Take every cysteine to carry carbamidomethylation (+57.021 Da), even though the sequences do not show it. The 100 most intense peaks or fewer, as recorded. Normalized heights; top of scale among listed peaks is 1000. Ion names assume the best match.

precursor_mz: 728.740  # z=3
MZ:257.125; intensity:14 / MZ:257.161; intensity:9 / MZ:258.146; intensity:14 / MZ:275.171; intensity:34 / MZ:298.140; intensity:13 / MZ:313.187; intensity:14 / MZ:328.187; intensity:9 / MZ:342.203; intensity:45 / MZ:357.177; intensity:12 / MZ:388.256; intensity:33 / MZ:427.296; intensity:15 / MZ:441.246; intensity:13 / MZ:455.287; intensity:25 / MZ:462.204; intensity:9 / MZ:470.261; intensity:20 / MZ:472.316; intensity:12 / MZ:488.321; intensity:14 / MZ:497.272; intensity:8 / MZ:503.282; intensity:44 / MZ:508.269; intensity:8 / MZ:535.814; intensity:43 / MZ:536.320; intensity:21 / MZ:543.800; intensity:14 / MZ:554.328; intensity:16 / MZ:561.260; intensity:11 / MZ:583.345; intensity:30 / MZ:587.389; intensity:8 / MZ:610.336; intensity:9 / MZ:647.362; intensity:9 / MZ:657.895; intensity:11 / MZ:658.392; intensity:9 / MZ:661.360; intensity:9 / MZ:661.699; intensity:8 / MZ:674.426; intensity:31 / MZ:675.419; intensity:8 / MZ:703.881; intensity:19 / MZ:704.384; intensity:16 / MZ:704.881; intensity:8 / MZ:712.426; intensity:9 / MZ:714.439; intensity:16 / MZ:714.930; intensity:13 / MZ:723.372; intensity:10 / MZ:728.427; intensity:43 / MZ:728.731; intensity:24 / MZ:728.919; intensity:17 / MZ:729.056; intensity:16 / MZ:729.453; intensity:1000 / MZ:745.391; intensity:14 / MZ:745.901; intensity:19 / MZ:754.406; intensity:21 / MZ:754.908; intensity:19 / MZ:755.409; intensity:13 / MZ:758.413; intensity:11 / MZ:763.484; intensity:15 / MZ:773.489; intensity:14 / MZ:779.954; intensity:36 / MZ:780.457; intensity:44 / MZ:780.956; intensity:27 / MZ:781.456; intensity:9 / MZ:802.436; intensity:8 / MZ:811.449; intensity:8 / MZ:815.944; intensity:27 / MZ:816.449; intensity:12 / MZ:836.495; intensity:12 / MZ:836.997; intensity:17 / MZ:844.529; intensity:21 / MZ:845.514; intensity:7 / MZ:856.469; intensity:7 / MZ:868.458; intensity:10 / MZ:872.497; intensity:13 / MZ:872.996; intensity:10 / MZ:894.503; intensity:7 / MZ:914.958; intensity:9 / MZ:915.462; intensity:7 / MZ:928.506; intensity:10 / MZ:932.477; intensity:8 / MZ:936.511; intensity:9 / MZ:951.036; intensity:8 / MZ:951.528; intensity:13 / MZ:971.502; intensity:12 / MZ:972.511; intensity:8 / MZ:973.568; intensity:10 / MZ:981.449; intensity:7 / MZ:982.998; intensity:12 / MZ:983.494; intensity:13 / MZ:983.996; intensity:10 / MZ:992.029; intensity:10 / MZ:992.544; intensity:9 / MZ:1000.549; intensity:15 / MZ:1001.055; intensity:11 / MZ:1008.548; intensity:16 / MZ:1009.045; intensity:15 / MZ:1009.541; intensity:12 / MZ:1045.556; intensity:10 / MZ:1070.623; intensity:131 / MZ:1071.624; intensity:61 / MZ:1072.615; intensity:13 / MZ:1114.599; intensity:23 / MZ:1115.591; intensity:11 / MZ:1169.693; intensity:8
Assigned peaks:
258.146,internal-AVS
298.140,internal-PEA
313.187,b3
441.246,b4
462.204,internal-GEM[Oxidation]K
488.321,y4
508.269,b9++
535.814,y10++
536.320,y10++ M+1
554.328,b5
587.389,y5
674.426,y6
723.372,b7-NH3
773.489,y7
815.944,y15++
816.449,y15++ M+1
844.529,y8
872.497,y16++
872.996,y16++ M+1
936.511,y17++
951.528,b9-CH4SO
973.568,y9
992.029,y18-NH3++
1000.549,y18++
1001.055,y18++ M+1
1070.623,y10
1071.624,y10 M+1
1114.599,b10
1169.693,y11
Proposed sequence: AIQQLGEM[Oxidation]KVPEAVSVLLSR
Est. probability: 99%
Modifications: oxidation on M8
Calculated monoisotopic mass: 2183.1984 Da
Matched intensity: 23%
Neutral mass: 2183.198 Da
Residues whose order the peaks leave open: A1-I2, G6-K9, L17-R20

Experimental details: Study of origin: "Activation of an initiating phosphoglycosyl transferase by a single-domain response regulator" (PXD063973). The sample originates from Myxococcus xanthus DK 1622. Experimental condition: strain: DK1622 background; material: cells. The protease used was trypsin. Spectra were recorded on Orbitrap Exploris 480 using HCD fragmentation.